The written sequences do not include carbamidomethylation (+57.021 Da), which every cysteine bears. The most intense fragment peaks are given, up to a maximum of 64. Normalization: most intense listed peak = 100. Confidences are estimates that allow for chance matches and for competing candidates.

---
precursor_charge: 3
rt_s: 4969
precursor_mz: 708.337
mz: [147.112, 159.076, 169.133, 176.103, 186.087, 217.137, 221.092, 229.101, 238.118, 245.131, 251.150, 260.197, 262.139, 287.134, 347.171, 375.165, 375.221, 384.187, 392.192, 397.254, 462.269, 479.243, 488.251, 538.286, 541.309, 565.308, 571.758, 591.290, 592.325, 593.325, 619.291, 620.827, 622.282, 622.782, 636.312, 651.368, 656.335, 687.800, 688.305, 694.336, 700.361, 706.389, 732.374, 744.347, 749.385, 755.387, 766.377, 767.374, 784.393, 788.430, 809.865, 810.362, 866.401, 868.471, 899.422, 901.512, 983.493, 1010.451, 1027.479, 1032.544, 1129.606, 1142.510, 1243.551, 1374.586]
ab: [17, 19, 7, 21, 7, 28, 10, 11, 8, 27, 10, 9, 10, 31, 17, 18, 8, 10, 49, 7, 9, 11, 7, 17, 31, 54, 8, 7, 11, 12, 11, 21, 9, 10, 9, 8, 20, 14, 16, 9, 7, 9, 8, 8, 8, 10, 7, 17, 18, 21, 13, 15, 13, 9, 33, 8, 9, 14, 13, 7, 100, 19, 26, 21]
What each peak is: 392.192 is b3 | 899.422 is y8 | 541.309 is y5 | 217.137 is internal IM-CO | 245.131 is internal IM | 1243.551 is y11 | 1374.586 is y12 | 656.335 is y6 | 1142.510 is y10 | 784.393 is y7 | 375.165 is b3-NH3 | 767.374 is y7-NH3 | 147.112 is y1 | 688.305 is y12 2+ M+1 | 810.362 is y14 2+ M+1 | 687.800 is y12 2+ | 1010.451 is y9-NH3 | 809.865 is y14 2+ | 866.401 is y15 2+ | 1027.479 is y9 | 619.291 is b5-NH3 | 622.782 is y11 2+ M+1 | 251.150 is internal HI | 384.187 is y7-NH3 2+ | 622.282 is y11 2+ | 260.197 is y2 | 636.312 is b5 | 571.758 is y10 2+ | 744.347 is y13 2+ | 732.374 is b6-NH3 | 766.377 is y7-H2O | 488.251 is b4-NH3 | 397.254 is y3
Proposed peptide: [Carbamyl]-YGKIMIMTDQDQDGSHIK (confident)
Formula: C89H143N25O31S2
Matched intensity: 52%

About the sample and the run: The sample was taken from Homo sapiens. Allele-specific transcription factor binding at colorectal cancer risk SNPs was mapped by DNA pulldown of nuclear extracts from colorectal cancer cell lines with reference or alternate allele oligonucleotides, followed by quantitative proteomics. The design compares the two alleles of each SNP, with rs1800734 studied in most depth across three cell lines. Conditions of this sample: strain: LoVo. The protein sample was treated with trypsin for digestion. Dissociation method: HCD.